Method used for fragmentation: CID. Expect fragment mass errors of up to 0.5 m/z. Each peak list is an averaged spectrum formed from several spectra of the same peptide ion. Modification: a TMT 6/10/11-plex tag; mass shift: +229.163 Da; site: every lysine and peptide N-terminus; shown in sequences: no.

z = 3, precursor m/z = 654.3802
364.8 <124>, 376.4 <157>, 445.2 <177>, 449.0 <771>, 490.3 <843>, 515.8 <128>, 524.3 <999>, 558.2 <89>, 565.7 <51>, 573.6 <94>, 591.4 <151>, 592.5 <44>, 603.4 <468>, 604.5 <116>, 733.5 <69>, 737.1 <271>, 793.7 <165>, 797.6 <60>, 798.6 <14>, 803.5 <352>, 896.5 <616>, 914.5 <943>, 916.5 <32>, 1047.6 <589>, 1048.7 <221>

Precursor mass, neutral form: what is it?
It comes to 1960.119 Da, via (m/z − 1.00728) × 3.

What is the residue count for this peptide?
Peptide length = 13 residues.

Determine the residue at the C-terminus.
K, lysine.

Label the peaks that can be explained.
y1 +K at 376.4, y3 +IN at 603.4, y5 +AE at 803.5, y7 +PF at 1047.6, y7 2+ at 524.3, b3 +FIT at 591.4, b4 2+ +H at 364.8, b6 +SV at 914.5, b12 2+ at 793.7, b5-H2O at 797.6, b6-H2O 2+ at 449.0, y2 or b2 at 490.3, b3 isotope at 592.5, y3 isotope at 604.5, b5-H2O isotope at 798.6, y7 isotope at 1048.7

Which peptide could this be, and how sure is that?
FITHSVPFAEINK
ID confidence: 99%

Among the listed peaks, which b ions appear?
b3, b4, b6 and b12.

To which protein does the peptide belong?
Alcohol dehydrogenase 1 (ADH1, P00333), residues 348 to 360.

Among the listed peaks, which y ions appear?
y1, y3, y5 and y7.

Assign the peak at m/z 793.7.
You are looking at b12 2+ at m/z 793.7, which corresponds to the first 12 residues (FITHSVPFAEIN), charge 2+.